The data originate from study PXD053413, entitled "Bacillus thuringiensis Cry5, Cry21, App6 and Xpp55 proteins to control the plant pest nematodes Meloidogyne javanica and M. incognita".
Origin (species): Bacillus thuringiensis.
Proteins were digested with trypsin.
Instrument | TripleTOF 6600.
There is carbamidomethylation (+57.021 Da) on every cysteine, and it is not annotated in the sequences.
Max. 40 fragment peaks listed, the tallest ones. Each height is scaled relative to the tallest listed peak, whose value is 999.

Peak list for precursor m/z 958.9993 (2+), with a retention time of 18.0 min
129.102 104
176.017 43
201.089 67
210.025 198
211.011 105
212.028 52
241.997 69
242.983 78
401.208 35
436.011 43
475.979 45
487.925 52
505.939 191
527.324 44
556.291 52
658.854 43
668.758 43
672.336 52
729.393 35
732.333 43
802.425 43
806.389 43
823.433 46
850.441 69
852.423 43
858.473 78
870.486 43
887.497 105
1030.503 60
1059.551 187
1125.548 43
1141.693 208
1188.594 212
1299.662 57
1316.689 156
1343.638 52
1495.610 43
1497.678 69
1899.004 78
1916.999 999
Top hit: EAISSLKEGDVVEGTVQR
P(correct): 0.90
Close rivals: n/a
Elemental formula: C80H137N23O31
Precursor mass error: -0.5 ppm
Intensity explained: 56%
Bonds covered: 7 of 17
Order not fixed by the main ion series: E1-A2, S5-L6, G9-D10, V11-R18
Interpreted peaks:
mz,ion
887.497,y8
1059.551,y10
1188.594,y11
1316.689,y12
658.854,y12^2
802.425,y15^2
201.089,b2
401.208,b4
858.473,b8
1030.503,b10
672.336,y6-NH3
870.486,y8-NH3
1299.662,y12-NH3
850.441,y16-NH3^2
556.291,b11-H2O^2
1916.999,prec